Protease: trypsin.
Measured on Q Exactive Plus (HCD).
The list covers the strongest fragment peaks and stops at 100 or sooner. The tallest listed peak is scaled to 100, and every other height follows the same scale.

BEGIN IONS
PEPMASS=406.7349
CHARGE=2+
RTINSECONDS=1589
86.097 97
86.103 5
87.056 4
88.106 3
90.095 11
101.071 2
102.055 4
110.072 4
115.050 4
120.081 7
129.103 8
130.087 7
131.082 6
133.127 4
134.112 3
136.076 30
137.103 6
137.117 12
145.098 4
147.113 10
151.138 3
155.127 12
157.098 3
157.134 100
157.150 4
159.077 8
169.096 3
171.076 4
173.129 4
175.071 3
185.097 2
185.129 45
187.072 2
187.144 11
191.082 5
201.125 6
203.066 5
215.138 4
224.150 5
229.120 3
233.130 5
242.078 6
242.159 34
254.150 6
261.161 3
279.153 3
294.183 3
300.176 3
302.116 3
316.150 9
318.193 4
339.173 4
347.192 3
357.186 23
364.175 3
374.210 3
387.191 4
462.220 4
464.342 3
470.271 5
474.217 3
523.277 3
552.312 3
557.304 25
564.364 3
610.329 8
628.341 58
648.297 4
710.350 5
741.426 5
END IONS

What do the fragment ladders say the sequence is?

The 2+ precursor ion, m/z 406.7349, has neutral mass 811.455 Da.

y-ion series, C-terminus onward, starting at 19.018 (water plus a proton):
y1 155.127: +136.109 = K(+8.01)
y2 242.159: +87.032 = S
y3 357.186: +115.027 = D
y4 470.271: +113.085 = L/I
y5 557.304: +87.033 = S
y6 628.341: +71.037 = A
y7 741.426: +113.085 = L/I
MH+ exceeds the last y ion by 71.04, corresponding to A

The sequence assigned to this spectrum is ALASIDSK[Label:13C(6)15N(2)], and its computed mass is 811.453 Da. Caveat: nothing in these steps tells L from I.

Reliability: high
Annotation: 86.097 -> L/I immonium, 131.082 -> internal AS-CO, 137.117 -> y1-H2O, 155.127 -> y1, 157.134 -> a2, 159.077 -> internal AS, 173.129 -> internal SI-CO, 175.071 -> internal DS-CO, 185.129 -> b2, 201.125 -> internal SI, 203.066 -> internal DS, 224.150 -> y2-H2O, 229.120 -> internal ID, 242.159 -> y2, 279.153 -> y5++, 316.150 -> internal SID, 339.173 -> y3-H2O, 357.186 -> y3, 470.271 -> y4, 557.304 -> y5, 610.329 -> y6-H2O, 628.341 -> y6, 741.426 -> y7